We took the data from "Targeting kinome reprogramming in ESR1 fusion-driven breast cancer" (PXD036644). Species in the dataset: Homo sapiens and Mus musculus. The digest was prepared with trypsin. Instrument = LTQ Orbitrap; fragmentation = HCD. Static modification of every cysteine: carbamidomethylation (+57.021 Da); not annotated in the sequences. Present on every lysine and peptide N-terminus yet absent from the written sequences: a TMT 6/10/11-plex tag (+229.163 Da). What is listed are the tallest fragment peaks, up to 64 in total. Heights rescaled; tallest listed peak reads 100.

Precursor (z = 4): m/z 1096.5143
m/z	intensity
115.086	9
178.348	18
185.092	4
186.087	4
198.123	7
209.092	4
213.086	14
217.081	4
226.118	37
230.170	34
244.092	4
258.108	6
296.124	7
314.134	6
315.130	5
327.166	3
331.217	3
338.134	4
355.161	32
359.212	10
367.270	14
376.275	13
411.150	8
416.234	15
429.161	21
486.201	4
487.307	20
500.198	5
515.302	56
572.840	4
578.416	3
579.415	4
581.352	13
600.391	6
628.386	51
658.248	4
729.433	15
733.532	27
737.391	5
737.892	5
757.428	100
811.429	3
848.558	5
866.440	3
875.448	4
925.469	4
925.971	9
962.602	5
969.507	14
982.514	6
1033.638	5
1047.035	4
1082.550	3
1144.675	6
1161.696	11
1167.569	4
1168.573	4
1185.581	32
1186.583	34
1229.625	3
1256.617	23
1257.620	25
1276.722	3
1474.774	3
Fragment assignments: 185.092 int. PD-CO, 186.087 int. NA, 198.123 int. PQ-CO, 213.086 int. PD, 217.081 int. DT, 226.118 int. PQ, 230.170 intact tag, 244.092 int. EN, 258.108 int. QE, 296.124 int. PDT-H2O, 314.134 int. PDT, 315.130 int. ENA, 331.217 a1, 355.161 int. PQE, 359.212 b1, 367.270 y2++, 376.275 y1, 416.234 b2, 429.161 int. PDTD, 486.201 int. PQEM, 487.307 a3, 500.198 int. PDTDA, 515.302 b3, 572.840 y6-NH3++, 581.352 y6++, 600.391 a4, 628.386 b4, 658.248 int. PQEMGD, 729.433 a5, 733.532 y2, 757.428 b5, 848.558 y3, 962.602 y4, 969.507 b7, 1033.638 y5, 1144.675 y6-NH3, 1161.696 y6, 1167.569 b9-H2O, 1168.573 b9-H2O iso1, 1185.581 b9, 1186.583 b9 iso1, 1256.617 b10, 1257.620 b10 iso1, 1276.722 y7
Putative IDs:
1. EGVIEPDTDAPQEMGDENAEITEEM(ox)MDQANDKK | 0.40
2. EGVIEPDTDAPQEM(ox)GDENAEITEEMMDQANDKK | 0.30
3. EGVIEPDTDAPQEMGDENAEITEEMM(ox)DQANDKK | 0.20
The fragments leave the site open.
From protein: Hsc70-interacting protein (ST13, P50502)
Observed mass: 4382.028 Da